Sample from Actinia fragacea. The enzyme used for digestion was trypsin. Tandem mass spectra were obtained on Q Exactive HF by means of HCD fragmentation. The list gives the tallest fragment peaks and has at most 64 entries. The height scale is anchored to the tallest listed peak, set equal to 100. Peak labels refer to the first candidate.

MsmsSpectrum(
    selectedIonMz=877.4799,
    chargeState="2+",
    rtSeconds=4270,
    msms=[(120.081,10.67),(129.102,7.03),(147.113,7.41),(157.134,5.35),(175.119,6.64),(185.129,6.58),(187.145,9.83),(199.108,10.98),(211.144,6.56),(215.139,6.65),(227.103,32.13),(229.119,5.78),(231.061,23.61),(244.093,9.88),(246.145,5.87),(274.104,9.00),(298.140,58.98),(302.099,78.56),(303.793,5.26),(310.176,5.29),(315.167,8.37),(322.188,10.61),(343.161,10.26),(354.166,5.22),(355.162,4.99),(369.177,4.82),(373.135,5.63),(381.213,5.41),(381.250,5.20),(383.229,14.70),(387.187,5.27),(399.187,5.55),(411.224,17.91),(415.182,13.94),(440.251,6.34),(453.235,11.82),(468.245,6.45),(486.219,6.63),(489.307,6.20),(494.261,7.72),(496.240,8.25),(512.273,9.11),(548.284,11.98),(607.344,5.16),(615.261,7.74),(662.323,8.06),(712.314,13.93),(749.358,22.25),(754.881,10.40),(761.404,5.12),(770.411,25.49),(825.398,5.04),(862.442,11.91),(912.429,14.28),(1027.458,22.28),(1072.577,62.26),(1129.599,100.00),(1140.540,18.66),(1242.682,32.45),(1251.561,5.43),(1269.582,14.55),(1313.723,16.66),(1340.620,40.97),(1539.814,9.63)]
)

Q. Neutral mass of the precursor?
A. 1752.945 Da. Working: subtract the proton mass 1.00728 from the m/z, then multiply by 2.

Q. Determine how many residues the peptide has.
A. The peptide has 16 residues.

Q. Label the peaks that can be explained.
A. 175.119 = y1+ +R, 322.188 = y2+ +F, 548.284 = y4+ +PE, 662.323 = y5+ +N, 749.358 = y6+ +S, 862.442 = y7+ +L, 1072.577 = y9+ +PL, 1129.599 = y10+ +G, 1242.682 = y11+ +L, 1313.723 = y12+ +A, 1539.814 = y14+ +PE, 770.411 = y14++, 215.139 = b2+ +LT, 512.273 = b5+ +PEA, 761.404 = y14-H2O++, 494.261 = b5-H2O+, 607.344 = b6-H2O+, 187.145 = a2+, 298.140 = PEA internal, 315.167 = LSN internal, 381.250 = LGPL internal, 399.187 = TPEA internal, 411.224 = PEAL internal, 468.245 = PEALG internal, 120.081 = imm F

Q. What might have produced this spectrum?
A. LTPEALGPLLSNPEFR (99%)

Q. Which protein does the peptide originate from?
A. Proteasomal ubiquitin receptor ADRM1-A-like isoform X1 (LOC116292149, A0A6P8HFS6, Actinia tenebrosa), residues 276 to 291.

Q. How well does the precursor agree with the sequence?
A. The computed m/z is 877.4778; the error is therefore +2.4 ppm.

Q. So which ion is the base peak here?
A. m/z 1129.599 represents y10+, namely the last 10 residues (GPLLSNPEFR), charge 1+.